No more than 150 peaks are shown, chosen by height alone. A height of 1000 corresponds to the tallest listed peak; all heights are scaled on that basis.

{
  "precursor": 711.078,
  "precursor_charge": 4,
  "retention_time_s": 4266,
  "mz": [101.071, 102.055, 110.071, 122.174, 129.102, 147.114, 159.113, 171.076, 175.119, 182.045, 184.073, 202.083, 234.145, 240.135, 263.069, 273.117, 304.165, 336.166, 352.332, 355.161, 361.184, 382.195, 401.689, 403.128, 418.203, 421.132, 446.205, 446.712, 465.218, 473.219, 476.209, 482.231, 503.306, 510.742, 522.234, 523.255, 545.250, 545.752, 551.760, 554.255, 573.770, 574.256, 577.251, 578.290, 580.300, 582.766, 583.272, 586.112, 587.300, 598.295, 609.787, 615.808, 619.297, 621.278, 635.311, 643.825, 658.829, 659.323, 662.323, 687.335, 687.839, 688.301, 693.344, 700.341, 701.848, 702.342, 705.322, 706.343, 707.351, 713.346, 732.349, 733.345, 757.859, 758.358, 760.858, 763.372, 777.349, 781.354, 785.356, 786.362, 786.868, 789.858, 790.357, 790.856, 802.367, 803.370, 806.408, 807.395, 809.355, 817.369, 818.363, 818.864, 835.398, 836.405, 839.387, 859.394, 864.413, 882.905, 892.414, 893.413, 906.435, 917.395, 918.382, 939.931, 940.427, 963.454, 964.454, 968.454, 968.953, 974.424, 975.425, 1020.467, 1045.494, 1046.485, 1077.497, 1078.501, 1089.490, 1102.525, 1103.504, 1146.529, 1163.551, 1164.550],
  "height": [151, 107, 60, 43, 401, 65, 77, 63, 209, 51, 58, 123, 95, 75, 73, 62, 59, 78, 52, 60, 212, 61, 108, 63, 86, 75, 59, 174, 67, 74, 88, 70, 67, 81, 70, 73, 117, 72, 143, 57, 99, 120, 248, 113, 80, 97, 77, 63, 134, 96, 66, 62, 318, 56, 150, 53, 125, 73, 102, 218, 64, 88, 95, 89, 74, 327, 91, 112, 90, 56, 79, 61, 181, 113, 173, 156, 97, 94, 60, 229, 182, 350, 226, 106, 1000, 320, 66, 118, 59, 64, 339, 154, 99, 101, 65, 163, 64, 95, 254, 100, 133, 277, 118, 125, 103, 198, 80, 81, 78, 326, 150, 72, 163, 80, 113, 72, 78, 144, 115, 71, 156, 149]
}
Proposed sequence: TPHE(cam)IQEANSVDM(ox)SALKDPQTDADR 45%; alternatively TPH(cam)EIQEANSVDM(ox)SALKDPQTDADR 25%; alternatively something else 30%
Same sequence; the site is what is uncertain.
Annotated peaks, assuming the first: 802.37 y7 | 789.86 y14^2 | 803.37 y7+i | 917.40 y8 | 892.41 b7 | 577.25 y5 | 790.36 y14^2+i | 361.18 y3 | 175.12 y1 | 963.45 b8 | 757.86 y14-64^2 | 446.71 b7^2 | 1045.49 y9 | 763.37 b6 | 101.07 imm. Q | 635.31 b5 | 658.83 y12^2 | 939.93 y17^2 | 202.08 int(NS) | 574.26 b10-17^2 | 807.40 y15-64^2 | 1077.50 b9 | 758.36 y14-64^2+i | 401.69 y7^2 | 102.06 imm. E | 790.86 y14^2+2i | 940.43 y17^2+i | 662.32 int(PHE(cam)IQ) | 893.41 b7+i | 573.77 b10-18^2 | 582.77 b10^2 | 882.91 y16^2 | 781.35 y14-17^2 | 705.32 y6 | 700.34 y13-64^2 | 476.21 y4 | 688.30 y6-17 | 964.45 b8+i | 732.35 y13^2 | 336.17 b3 | 583.27 b10^2+i | 473.22 b8-18^2 | 523.26 y9^2 | 263.07 int(DM(ox)) | 1020.47 b18^2 | 1078.50 b9+i | 1146.53 b10-18 | 522.23 b4 | 482.23 b8^2 | 839.39 y15^2 | 273.12 y2-17 | 382.20 b6^2 | 110.07 imm. H | 785.36 y7-17 | 184.07 int(NS-18)

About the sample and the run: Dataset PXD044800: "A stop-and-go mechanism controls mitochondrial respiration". organism=Saccharomyces cerevisiae. Proteins were subjected to digestion with trypsin. Tandem mass spectra were obtained on Orbitrap Exploris 480.